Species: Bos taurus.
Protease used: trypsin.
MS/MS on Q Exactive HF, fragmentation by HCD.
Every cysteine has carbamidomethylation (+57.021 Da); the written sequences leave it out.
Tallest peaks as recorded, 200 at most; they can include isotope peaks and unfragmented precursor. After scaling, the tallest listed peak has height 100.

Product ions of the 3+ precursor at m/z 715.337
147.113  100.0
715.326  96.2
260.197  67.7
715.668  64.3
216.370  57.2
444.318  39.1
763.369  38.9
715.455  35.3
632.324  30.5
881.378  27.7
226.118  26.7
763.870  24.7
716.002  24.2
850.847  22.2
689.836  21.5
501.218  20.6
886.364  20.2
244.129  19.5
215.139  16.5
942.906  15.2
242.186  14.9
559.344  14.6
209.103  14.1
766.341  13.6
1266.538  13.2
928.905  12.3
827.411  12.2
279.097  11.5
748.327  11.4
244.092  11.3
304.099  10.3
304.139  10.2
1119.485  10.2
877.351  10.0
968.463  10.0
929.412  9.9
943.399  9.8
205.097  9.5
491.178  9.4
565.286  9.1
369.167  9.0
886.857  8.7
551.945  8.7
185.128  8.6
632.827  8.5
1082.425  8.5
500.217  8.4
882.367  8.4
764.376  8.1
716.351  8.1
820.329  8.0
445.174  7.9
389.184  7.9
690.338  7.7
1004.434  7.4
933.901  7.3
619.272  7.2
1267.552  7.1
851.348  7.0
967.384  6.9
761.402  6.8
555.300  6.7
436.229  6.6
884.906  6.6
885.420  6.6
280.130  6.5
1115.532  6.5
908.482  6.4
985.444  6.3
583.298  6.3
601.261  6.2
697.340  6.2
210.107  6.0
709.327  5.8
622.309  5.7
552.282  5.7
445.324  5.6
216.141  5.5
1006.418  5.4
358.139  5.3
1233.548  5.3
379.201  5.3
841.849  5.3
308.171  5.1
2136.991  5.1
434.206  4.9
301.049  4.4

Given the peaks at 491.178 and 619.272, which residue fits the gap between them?
gap=128.094; residue=lysine (K); residue mass=128.095

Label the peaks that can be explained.
y(1): 147.11
internal AL: 185.13
y(2)-H2O: 242.19
internal DK: 244.13
y(2): 260.20
internal YD: 279.10
b(3)-H2O: 358.14
y(4): 444.32
y(4) 13C: 445.32
b(4): 491.18
y(5): 559.34
b(5)-H2O: 601.26
b(5): 619.27
y(11)++: 632.32
y(11)++ 13C: 632.83
y(12)++: 689.84
y(12)++ 13C: 690.34
precursor-H2O+++: 709.33
b(6)-H2O: 748.33
y(7): 761.40
y(13)++: 763.37
y(13)++ 13C: 763.87
y(13)++ 13C2: 764.38
b(6): 766.34
y(14)++: 827.41
b(14)-H2O++: 841.85
b(14)++: 850.85
b(14)++ 13C: 851.35
b(15)++: 886.36
b(16)-H2O++: 933.90
b(16)++: 942.91
b(16)++ 13C: 943.40

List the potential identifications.
[Gln->pyro-Glu]-QTYDKFDTNMRSDDALLK
Confidence: 99%
Close rivals: -

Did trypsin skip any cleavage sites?
The sequence shows 2: after K5 and R11.